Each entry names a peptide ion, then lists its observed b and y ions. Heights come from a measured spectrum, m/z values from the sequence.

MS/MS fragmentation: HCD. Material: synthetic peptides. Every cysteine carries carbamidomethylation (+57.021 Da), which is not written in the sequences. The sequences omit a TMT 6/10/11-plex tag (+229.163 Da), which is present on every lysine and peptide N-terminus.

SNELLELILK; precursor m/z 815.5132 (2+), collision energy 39
317.20 / 140 [b1], 376.28 / 1000 [y1], 431.25 / 110 [b2], 489.36 / 530 [y2], 560.29 / 480 [b3]
602.44 / 280 [y3], 673.37 / 420 [b4], 715.53 / 220 [y4], 786.46 / 370 [b5], 844.57 / 160 [y5]
915.50 / 560 [b6], 957.65 / 140 [y6], 1028.58 / 300 [b7], 1070.74 / 70 [y7], 1141.67 / 160 [b8]

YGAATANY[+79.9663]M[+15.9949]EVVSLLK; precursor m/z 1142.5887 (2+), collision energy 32
376.28 / 1000 [y1], 393.23 / 450 [b1], 450.26 / 200 [b2], 489.36 / 500 [y2], 521.29 / 450 [b3]
592.33 / 530 [b4], 602.44 / 260 [y3], 689.48 / 680 [y4], 693.38 / 430 [b5], 764.41 / 280 [b6]
788.54 / 300 [y5], 878.46 / 160 [b7], 887.61 / 150 [y6], 946.48 / 10 [y15^2], 1016.66 / 90 [y7]
1121.49 / 130 [b8], 1163.69 / 30 [y8], 1268.52 / 20 [b9], 1397.56 / 50 [b10], 1406.72 / 30 [y9]
1496.63 / 80 [b11], 1520.76 / 50 [y10], 1591.80 / 60 [y11], 1595.70 / 90 [b12], 1682.73 / 20 [b13]
1692.85 / 60 [y12], 1763.89 / 30 [y13], 1891.94 / 50 [y15], 1908.90 / 30 [b15]

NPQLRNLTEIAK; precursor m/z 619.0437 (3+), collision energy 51
344.21 / 1000 [b1], 345.22 / 90 [y4^2], 376.28 / 340 [y1], 419.76 / 60 [b5^2], 441.27 / 150 [b2]
447.31 / 440 [y2], 476.78 / 30 [b6^2], 533.32 / 20 [b7^2], 560.40 / 160 [y3], 569.32 / 570 [b3]
583.85 / 20 [b8^2], 648.37 / 50 [b9^2], 682.41 / 180 [b4], 689.44 / 80 [y4], 756.46 / 20 [y11^2]
790.49 / 70 [y5], 838.51 / 20 [b5], 903.57 / 20 [y6], 1017.61 / 20 [y7], 1065.64 / 10 [b7]
1295.73 / 40 [b9]

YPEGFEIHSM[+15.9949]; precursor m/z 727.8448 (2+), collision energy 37
166.05 / 30 [y1], 253.09 / 90 [y2], 390.14 / 140 [y3], 393.23 / 350 [b1], 490.29 / 10 [b2]
503.23 / 20 [y4], 601.81 / 50 [b8^2], 619.33 / 110 [b3], 645.32 / 80 [b9^2], 676.35 / 230 [b4]
823.42 / 280 [b5], 952.46 / 1000 [b6], 1062.46 / 20 [y9], 1065.55 / 340 [b7]

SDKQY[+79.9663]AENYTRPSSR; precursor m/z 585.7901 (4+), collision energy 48
175.12 / 550 [y1], 223.62 / 50 [y4^2], 262.15 / 90 [y2], 301.67 / 50 [y5^2], 317.20 / 100 [b1]
349.18 / 130 [y3], 352.20 / 70 [y6^2], 395.25 / 170 [b3^2], 432.23 / 500 [b2], 433.73 / 70 [y7^2]
446.24 / 1000 [y4], 459.28 / 660 [b4^2], 490.75 / 230 [y8^2], 555.27 / 30 [y9^2], 580.79 / 210 [b5^2]
590.79 / 70 [y10^2], 616.31 / 100 [b6^2], 636.98 / 30 [y13^3], 680.83 / 90 [b7^2], 703.38 / 30 [y6]
737.85 / 100 [b8^2]

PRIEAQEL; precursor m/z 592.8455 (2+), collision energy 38
132.10 / 280 [y1], 261.14 / 65 [y2], 363.23 / 258 [b4^2], 389.20 / 54 [y3], 398.75 / 237 [b5^2]
462.78 / 473 [b6^2], 527.30 / 1000 [b7^2], 596.41 / 43 [b3], 796.49 / 75 [b5], 924.55 / 97 [b6]
1053.59 / 43 [b7]

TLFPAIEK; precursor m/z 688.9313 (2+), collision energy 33
331.22 / 50 [b1], 376.28 / 40 [y1], 444.30 / 80 [b2], 505.32 / 30 [y2], 591.37 / 130 [b3]
618.40 / 20 [y3], 689.44 / 1000 [y4], 759.46 / 10 [b5], 786.49 / 140 [y5], 872.54 / 10 [b6]
933.56 / 30 [y6], 1001.59 / 10 [b7], 1046.64 / 20 [y7]

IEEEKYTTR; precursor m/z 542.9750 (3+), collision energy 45
175.12 / 1000 [y1], 276.17 / 90 [y2], 343.25 / 250 [b1], 377.21 / 80 [y3], 449.27 / 70 [y5^2]
472.30 / 280 [b2], 513.79 / 70 [y6^2], 540.28 / 100 [y4], 544.32 / 360 [b5^2], 578.31 / 90 [y7^2]
601.34 / 230 [b3], 625.86 / 70 [b6^2], 642.84 / 90 [y8^2], 726.90 / 50 [b8^2], 730.38 / 220 [b4]
897.54 / 40 [y5], 1284.66 / 50 [y8]

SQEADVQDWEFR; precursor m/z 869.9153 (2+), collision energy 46
175.12 / 830 [y1], 317.20 / 490 [b1], 322.19 / 850 [y2], 445.26 / 370 [b2], 451.23 / 70 [y3]
574.30 / 470 [b3], 637.31 / 460 [y4], 645.34 / 160 [b4], 752.34 / 30 [y5], 760.37 / 1000 [b5]
859.44 / 70 [b6], 880.39 / 10 [y6], 979.46 / 80 [y7], 987.49 / 20 [b7], 1102.52 / 60 [b8]
1165.53 / 10 [y9]

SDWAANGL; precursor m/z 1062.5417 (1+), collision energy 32
317.20 / 120 [b1], 432.23 / 1000 [b2], 618.31 / 540 [b3], 689.35 / 720 [b4], 760.38 / 390 [b5]
874.43 / 250 [b6], 931.45 / 110 [b7]